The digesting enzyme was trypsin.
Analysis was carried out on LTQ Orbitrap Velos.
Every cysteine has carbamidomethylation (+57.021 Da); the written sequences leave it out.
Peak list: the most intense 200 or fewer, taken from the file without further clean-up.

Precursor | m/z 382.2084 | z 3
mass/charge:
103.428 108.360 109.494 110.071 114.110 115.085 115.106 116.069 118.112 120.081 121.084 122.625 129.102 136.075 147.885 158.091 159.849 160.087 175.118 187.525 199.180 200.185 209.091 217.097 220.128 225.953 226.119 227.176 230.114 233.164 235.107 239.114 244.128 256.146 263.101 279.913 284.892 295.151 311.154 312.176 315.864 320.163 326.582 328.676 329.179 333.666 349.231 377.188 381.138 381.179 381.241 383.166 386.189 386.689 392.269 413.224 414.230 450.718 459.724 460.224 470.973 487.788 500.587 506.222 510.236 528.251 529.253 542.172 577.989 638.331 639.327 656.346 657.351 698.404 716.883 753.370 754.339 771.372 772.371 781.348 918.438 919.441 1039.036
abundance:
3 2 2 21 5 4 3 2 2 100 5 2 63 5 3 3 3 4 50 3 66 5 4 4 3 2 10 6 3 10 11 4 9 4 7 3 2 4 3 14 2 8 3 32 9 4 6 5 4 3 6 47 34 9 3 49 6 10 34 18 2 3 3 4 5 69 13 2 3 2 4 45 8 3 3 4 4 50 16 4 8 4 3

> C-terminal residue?
Arginine (R).

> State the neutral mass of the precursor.
1143.603 Da, the result of (m/z minus 1.00728) times 3.

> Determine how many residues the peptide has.
9 residues in total.

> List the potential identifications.
LIFDKDTHR [99%]

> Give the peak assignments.
mz,ion
110.071,imm(H)
120.081,imm(F)
121.084,imm(F) iso1
158.091,y1-NH3
175.118,y1
199.180,a2
200.185,a2 iso1
227.176,b2
235.107,int FD-CO
239.114,int TH
244.128,int DK
263.101,int FD
295.151,y2-NH3
312.176,y2
320.163,y5-NH3 2+
328.676,y5 2+
329.179,y5 2+ iso1
377.188,y6-H2O 2+
386.189,y6 2+
386.689,y6 2+ iso1
413.224,y3
414.230,y3 iso1
450.718,y7-H2O 2+
459.724,y7 2+
460.224,y7 2+ iso1
506.222,int FDKD
510.236,y4-H2O
528.251,y4
529.253,y4 iso1
638.331,y5-H2O
656.346,y5
657.351,y5 iso1
754.339,y6-NH3
771.372,y6
772.371,y6 iso1
918.438,y7
919.441,y7 iso1